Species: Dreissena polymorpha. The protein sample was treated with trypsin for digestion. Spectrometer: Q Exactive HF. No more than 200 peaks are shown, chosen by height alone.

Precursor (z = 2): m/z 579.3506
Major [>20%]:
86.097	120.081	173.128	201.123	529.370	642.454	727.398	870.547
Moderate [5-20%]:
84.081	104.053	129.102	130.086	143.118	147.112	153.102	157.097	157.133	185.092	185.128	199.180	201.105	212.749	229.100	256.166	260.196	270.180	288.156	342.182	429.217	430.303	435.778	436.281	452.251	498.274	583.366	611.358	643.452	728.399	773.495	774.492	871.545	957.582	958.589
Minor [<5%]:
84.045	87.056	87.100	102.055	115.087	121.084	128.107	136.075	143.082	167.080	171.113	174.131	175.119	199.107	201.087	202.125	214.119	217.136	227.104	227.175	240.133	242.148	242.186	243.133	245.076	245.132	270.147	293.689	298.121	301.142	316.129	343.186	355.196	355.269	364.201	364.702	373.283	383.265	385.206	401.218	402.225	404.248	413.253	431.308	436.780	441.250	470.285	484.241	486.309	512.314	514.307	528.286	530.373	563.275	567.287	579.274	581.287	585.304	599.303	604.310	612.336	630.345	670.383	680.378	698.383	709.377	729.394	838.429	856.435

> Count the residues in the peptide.
Peptide length = 11 residues.

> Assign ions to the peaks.
imm(K-NH3): 84.081
imm(L/I): 86.097
imm(L/I) 13C: 87.100
imm(M): 104.053
y1-H2O: 129.102
y1-NH3: 130.086
internal GL-CO: 143.118
y1: 147.112
internal VG: 157.097
internal SP-H2O: 167.080
internal GL: 171.113
a2: 173.128
a2 13C: 174.131
internal SP: 185.092
internal LL-CO: 199.180
internal PM-CO: 201.105
b2: 201.123
b2 13C: 202.125
internal MI-CO: 217.136
internal LL: 227.175
internal PM: 229.100
y2-H2O: 242.186
internal MI: 245.132
y2: 260.196
b3-H2O: 270.147
internal IVG: 270.180
b3: 288.156
internal SPM-H2O: 298.121
internal SPM: 316.129
internal PMI: 342.182
internal PMI 13C: 343.186
y3-H2O: 355.269
y3: 373.283
internal IVGL: 383.265
b4: 385.206
internal MIVG: 401.218
internal MIVG 13C: 402.225
internal LSPM: 429.217
y4: 430.303
y4 13C: 431.308
y8^2: 435.778
y8^2 13C: 436.281
y8^2 13C2: 436.780
internal PMIV: 441.250
y9-H2O^2: 470.285
internal PMIVG: 498.274
y5: 529.370
y5 13C: 530.373
internal PMIVGL: 611.358
y6: 642.454
y6 13C: 643.452
y7: 773.495
y7 13C: 774.492
y8: 870.547
y8 13C: 871.545
y9: 957.582
y9 13C: 958.589

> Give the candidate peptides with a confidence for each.
SLSPMIVGLLK
Confidence in the match: 0.99
Other possibilities: none found

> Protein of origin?
Serine/threonine-protein phosphatase 2A activator (DPMN_151366, A0A9D4J6E6), residues 70 to 80; number of other genes with the same peptide: 1.

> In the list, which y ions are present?
y1, y2, y3, y4, y5, y6, y7, y8 and y9.

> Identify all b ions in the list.
b2, b3 and b4.

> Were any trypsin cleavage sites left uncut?
None were missed.